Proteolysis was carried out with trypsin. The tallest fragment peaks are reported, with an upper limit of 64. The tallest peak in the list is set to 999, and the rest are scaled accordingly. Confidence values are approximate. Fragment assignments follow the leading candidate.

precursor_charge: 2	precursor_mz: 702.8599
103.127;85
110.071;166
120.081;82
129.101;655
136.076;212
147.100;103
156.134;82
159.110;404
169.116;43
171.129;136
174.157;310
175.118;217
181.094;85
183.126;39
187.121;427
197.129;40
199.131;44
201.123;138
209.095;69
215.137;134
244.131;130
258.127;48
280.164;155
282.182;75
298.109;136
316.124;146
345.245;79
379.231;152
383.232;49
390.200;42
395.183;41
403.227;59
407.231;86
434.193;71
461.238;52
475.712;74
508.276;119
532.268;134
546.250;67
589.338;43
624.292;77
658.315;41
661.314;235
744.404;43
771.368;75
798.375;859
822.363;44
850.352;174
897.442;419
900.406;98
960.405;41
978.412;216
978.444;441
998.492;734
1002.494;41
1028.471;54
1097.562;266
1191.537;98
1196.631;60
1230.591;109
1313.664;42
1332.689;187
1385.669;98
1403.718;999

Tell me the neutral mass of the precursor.
1403.705 Da. Working: subtract the proton mass 1.00728 from the m/z, then multiply by 2.

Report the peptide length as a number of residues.
12 amino acid residues.

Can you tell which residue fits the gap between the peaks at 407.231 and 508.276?
Delta = 101.045; match: threonine (T) (residue mass 101.048).

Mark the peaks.
110.071 (imm(H)), 175.118 (y(1)), 181.094 (a(2)), 209.095 (b(2)), 280.164 (a(3)), 379.231 (a(4)), 390.200 (b(4)-NH3), 403.227 (y(3)), 407.231 (b(4)), 508.276 (b(5)), 532.268 (y(4)), 589.338 (b(6)-H2O), 661.314 (y(5)), 744.404 (b(7)), 798.375 (y(6)), 897.442 (y(7)), 998.492 (y(8)), 1002.494 (b(9)), 1097.562 (y(9)), 1196.631 (y(10)), 1230.591 (b(11))

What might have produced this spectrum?
[-17.0265]-QPVVTVHEELDR
Est. probability: 0.99

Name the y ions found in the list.
y1, y3, y4, y5, y6, y7, y8, y9 and y10.

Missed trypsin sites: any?
No, none.

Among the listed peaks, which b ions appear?
b2, b4, b5, b7, b9 and b11.

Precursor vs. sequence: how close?
The expected m/z is 702.8595, making the error +0.5 ppm.